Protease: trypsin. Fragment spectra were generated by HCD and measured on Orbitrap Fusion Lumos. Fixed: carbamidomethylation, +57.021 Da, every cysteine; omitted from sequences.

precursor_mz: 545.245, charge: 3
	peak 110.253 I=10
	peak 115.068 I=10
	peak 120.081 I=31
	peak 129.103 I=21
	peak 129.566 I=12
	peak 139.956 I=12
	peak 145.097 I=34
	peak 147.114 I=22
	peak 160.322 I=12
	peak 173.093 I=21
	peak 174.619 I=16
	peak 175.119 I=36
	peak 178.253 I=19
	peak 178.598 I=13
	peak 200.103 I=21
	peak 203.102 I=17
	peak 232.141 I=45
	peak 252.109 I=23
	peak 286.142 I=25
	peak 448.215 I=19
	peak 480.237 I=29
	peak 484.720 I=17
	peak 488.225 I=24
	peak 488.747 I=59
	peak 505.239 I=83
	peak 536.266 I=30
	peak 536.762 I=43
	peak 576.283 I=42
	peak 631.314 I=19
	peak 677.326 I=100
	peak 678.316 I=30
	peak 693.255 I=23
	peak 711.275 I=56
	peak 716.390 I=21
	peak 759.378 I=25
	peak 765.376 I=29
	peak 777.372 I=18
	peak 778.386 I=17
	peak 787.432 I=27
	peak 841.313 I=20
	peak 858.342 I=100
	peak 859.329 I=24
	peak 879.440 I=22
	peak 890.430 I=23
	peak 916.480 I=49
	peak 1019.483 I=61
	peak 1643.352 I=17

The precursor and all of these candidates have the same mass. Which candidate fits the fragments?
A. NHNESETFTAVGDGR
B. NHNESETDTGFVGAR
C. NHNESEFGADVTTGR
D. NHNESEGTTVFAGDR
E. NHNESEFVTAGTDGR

E (NHNESEFVTAGTDGR).

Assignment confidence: 99%
Marked peaks: 175.119 (y1) | 232.141 (y2) | 448.215 (y4) | 505.239 (y5) | 576.283 (y6) | 677.326 (y7) | 252.109 (b2) | 711.275 (b6) | 858.342 (b7) | 759.378 (y8-17) | 693.255 (b6-18) | 841.313 (b7-17) | 145.097 (int(TA-28)) | 173.093 (int(TA)) | 120.081 (F immonium)